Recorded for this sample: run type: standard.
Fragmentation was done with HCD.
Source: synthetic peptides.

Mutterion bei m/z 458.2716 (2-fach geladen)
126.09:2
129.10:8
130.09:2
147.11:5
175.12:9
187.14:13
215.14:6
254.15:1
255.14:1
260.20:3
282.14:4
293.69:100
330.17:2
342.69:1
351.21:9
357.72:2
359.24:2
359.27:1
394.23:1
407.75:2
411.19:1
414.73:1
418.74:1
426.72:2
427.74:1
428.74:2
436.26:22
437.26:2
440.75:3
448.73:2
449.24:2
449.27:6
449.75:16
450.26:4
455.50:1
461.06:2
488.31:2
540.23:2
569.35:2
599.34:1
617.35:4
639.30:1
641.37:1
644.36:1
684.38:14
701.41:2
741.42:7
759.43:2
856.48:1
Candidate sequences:
- TLDARIAR | fairly high
Modifications: none; Formula: C38H70N14O12; Matched intensity: 62%; Cleavages seen: 5 of 7; Stretches of unproven order: A4-R5, I6-A7
Fragment ions:
126.09:2 ?
129.10:8 ?
130.09:2 ?
147.11:5 ?
175.12:9 y_1
187.14:13 a_2
215.14:6 b_2
254.15:1 ?
255.14:1 ?
260.20:3 ?
282.14:4 ?
293.69:100 y_5^2+
330.17:2 b_3
342.69:1 y_6-NH3^2+
351.21:9 y_6^2+
357.72:2 ?
359.24:2 y_3
359.27:1 ?
394.23:1 ?
407.75:2 y_7^2+
411.19:1 ?
414.73:1 ?
418.74:1 ?
426.72:2 ?
427.74:1 ?
428.74:2 ?
436.26:22 ?
437.26:2 ?
440.75:3 ?
448.73:2 ?
449.24:2 ?
449.27:6 precursor-H2O^2+
449.75:16 ?
450.26:4 ?
455.50:1 ?
461.06:2 ?
488.31:2 ?
540.23:2 ?
569.35:2 y_5-NH3
599.34:1 ?
617.35:4 ?
639.30:1 ?
641.37:1 ?
644.36:1 ?
684.38:14 y_6-NH3
701.41:2 y_6
741.42:7 b_7
759.43:2 ?
856.48:1 ?